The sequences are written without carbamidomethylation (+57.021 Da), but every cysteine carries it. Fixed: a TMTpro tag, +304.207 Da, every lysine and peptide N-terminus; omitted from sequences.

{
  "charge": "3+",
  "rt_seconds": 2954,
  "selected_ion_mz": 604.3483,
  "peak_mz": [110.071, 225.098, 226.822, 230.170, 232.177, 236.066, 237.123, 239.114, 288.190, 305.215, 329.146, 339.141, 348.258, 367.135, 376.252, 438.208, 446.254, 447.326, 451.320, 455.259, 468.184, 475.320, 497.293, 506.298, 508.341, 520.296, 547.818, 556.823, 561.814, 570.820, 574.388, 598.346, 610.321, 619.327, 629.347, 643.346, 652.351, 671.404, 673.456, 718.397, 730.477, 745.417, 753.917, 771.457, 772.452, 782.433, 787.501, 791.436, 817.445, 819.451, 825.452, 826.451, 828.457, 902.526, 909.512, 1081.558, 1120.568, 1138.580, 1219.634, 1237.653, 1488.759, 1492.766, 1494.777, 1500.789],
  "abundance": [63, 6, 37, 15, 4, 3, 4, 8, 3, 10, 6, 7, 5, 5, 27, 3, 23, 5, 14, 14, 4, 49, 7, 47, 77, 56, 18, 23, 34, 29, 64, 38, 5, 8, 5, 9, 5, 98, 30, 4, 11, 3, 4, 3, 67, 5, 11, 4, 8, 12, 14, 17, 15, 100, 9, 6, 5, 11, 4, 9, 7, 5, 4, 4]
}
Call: AVVVGGDHTYGK (99%)
Chemical formula: C69[13C]14H133N17[15N]4O23 | Intensity explained: 76% | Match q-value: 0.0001 | Neutral mass: 1810.023 Da | Residues the ladder does not order: none
Interpreted peaks:
110.071  H immonium
239.114  internal HT
305.215  tag ion
329.146  internal VGGD
348.258  a1
367.135  internal GGDH
376.252  b1
446.254  y5-H2O^2
447.326  a2
451.320  y1
455.259  y5^2
475.320  b2
508.341  y2
520.296  b8^2
561.814  b9-H2O^2
570.820  b9^2
574.388  b3
598.346  parent-H2O^3
610.321  y9-H2O^2
619.327  y9^2
643.346  b10-H2O^2
652.351  b10^2
671.404  y3
673.456  b4
718.397  y11^2
730.477  b5
772.452  y4
787.501  b6
902.526  b7
909.512  y5
1081.558  y7
1120.568  y8-H2O
1138.580  y8
1219.634  y9-H2O
1237.653  y9

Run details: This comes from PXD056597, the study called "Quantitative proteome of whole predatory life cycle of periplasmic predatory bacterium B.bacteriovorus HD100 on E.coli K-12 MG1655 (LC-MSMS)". Species of origin: Bdellovibrio bacteriovorus HD100. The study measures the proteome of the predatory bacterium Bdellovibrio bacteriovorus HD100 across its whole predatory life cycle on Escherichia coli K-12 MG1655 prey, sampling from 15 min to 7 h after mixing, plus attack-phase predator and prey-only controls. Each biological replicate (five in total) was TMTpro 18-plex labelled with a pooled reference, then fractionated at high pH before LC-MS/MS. The sample: strain: HD100 and K-12 MG1655; material: cell pellet; genotype: wild type; medium: Ca/HEPES buffer. The protease used was trypsin. Instrument: Orbitrap Fusion Lumos.